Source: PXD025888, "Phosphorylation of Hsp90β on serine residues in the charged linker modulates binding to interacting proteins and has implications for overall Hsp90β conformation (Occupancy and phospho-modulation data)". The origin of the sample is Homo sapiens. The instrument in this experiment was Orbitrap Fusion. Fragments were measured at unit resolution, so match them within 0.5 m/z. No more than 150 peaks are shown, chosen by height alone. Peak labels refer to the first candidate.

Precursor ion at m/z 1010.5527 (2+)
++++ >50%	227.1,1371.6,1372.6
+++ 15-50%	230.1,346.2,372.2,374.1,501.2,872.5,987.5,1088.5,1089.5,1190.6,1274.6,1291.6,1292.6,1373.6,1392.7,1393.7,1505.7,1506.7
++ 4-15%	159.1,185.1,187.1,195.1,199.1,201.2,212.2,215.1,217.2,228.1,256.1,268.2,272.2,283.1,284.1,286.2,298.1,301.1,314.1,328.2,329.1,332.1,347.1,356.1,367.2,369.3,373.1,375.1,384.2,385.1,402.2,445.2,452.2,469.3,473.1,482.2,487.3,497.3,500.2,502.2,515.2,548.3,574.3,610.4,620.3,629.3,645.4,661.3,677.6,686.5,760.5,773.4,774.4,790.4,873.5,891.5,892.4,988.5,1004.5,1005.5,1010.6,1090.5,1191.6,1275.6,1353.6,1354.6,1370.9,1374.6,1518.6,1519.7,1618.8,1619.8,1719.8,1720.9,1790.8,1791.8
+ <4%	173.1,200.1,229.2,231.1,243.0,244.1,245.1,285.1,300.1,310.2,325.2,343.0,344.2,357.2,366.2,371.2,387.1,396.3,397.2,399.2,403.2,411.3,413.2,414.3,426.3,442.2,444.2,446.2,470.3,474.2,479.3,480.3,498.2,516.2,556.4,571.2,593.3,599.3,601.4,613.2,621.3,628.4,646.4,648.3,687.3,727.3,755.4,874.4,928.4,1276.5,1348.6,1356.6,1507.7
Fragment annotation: 185.1 -> y1 +R[Label:13C(6)15N(4)]; 272.2 -> y2 +S; 548.3 -> y4 +YL; 661.3 -> y5 +L; 790.4 -> y6 +E; 891.5 -> y7 +T; 1004.5 -> y8 +L; 1190.6 -> y9 +W; 1291.6 -> y10 +T; 1392.7 -> y11 +T; 1505.7 -> y12 +L; 1719.8 -> y14 +TL; 230.1 -> b2 +TQ; 301.1 -> b3 +A; 402.2 -> b4 +T; 515.2 -> b5 +L; 628.4 -> b6 +L; 367.2 -> y3-H2O; 773.4 -> y6-NH3; 987.5 -> y8-NH3; 1274.6 -> y10-NH3; 212.2 -> b2-H2O; 283.1 -> b3-H2O; 284.1 -> b3-NH3; 384.2 -> b4-H2O; 497.3 -> b5-H2O; 610.4 -> b6-H2O; 374.1 -> a4; 487.3 -> a5; 385.1 -> b4-NH3 or y3; 1618.8 -> y13 or b14-NH3; 159.1 -> imm(W); 774.4 -> y6-NH3 isotope; 892.4 -> y7 isotope; 988.5 -> y8-NH3 isotope; 1005.5 -> y8 isotope; 1191.6 -> y9 isotope; 1275.6 -> y10-NH3 isotope; 1292.6 -> y10 isotope; 1393.7 -> y11 isotope; 1506.7 -> y12 isotope
Peptide call: TQATLLTTWLTELYLSR[Label:13C(6)15N(4)]
Confidence: very strong
Monoisotopic mass: 2019.0916 Da
Error: -0.4 ppm
Bonds covered: 14 of 16
Organism: Homo sapiens
Neutral mass: 2019.091 Da